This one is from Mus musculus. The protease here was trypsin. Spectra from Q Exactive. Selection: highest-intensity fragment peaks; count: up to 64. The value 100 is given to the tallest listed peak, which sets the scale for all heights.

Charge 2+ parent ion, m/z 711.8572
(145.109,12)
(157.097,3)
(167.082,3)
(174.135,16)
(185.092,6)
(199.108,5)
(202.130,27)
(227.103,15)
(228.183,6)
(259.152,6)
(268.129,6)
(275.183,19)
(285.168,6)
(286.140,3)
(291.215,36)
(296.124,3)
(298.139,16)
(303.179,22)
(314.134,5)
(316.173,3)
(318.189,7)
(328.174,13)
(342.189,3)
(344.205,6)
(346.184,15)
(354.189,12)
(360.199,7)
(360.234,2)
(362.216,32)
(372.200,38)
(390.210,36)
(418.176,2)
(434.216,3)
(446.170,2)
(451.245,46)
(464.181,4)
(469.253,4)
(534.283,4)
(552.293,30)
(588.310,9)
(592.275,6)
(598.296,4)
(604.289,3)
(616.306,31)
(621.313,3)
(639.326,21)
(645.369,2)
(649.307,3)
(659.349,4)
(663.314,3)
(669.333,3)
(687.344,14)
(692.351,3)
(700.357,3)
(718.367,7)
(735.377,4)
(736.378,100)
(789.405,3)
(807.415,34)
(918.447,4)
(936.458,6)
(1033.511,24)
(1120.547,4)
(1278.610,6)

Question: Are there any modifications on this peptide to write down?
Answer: Yes, list an iTRAQ 4-plex tag on the N-terminus, carbamidomethylation on C10 and an iTRAQ 4-plex tag on K11.

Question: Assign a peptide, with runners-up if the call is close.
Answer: (+144.10)-GTSPEAPSTC(+57.02)K(+144.10)
Reliability: confident

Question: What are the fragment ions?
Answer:
mz,ion
291.215,y(1)
451.245,y(2)
552.293,y(3)
639.326,y(4)
736.378,y(5)
807.415,y(6)
936.458,y(7)
1033.511,y(8)
1120.547,y(9)
202.130,b(1)
303.179,b(2)
390.210,b(3)
616.306,b(5)
687.344,b(6)
434.216,y(2)-17
534.283,y(3)-18
621.313,y(4)-18
718.367,y(5)-18
789.405,y(6)-18
918.447,y(7)-18
285.168,b(2)-18
372.200,b(3)-18
469.253,b(4)-18
598.296,b(5)-18
669.333,b(6)-18
174.135,a(1)
275.183,a(2)
362.216,a(3)
588.310,a(5)
659.349,a(6)
157.097,internal SP-28
167.082,internal SP-18
185.092,internal SP
199.108,internal PE-28
227.103,internal PE
268.129,internal TSP-18
286.140,internal TSP
296.124,internal SPE-18
298.139,internal PEA
314.134,internal SPE
446.170,internal PSTC(+57.02)
145.109,cleaved tag

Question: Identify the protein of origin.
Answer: Zonadhesin (Zan, O88799), residues 2726 to 2736 (shared; other genes: 1).

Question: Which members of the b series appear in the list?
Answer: b1, b2, b3, b5 and b6.